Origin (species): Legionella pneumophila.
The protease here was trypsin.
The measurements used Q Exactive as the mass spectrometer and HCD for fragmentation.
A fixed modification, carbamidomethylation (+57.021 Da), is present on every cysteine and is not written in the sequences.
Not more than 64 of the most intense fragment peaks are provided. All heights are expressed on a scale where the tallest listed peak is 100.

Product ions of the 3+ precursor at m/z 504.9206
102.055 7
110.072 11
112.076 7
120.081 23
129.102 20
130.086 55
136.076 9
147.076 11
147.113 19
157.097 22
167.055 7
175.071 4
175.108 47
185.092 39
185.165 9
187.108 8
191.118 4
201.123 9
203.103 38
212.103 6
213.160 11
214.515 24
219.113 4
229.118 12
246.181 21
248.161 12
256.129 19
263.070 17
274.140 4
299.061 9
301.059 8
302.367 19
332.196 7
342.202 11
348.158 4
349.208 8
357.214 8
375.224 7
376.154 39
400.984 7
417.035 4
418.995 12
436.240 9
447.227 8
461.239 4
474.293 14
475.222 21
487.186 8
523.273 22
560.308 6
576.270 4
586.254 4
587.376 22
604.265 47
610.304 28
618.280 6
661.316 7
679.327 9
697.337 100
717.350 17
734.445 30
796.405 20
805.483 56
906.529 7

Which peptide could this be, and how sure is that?
M(+15.99)DLVEIVSSSSTTK
Conf.: very strong

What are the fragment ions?
  697.337 y7
  130.086 y1-17
  175.108 y3(2+)
  604.265 b5
  376.154 b3
  610.304 y6
  523.273 y5
  475.222 b4
  129.102 y1-18
  796.405 y8
  147.113 y1
  263.070 b2
  717.350 b6
  229.118 int DL
  248.161 y2
  213.160 int LV
  342.202 int LVE
  147.076 int SS-28
  436.240 y4
  201.123 int DL-28
  679.327 y7-18
  185.165 int LV-28
  447.227 a4
  187.108 int VS
  349.208 y3
  102.055 E immonium
  586.254 b5-18
  576.270 a5
  348.158 a3
  175.071 int SS
Likely also present: TTAFLVEVK, 2+, precursor 504.29. Ions: b2 203.103, y2 246.181, b3 274.140, y3 375.224, y4 474.293, y5 587.376, y6 734.445, y7 805.483, y8 906.529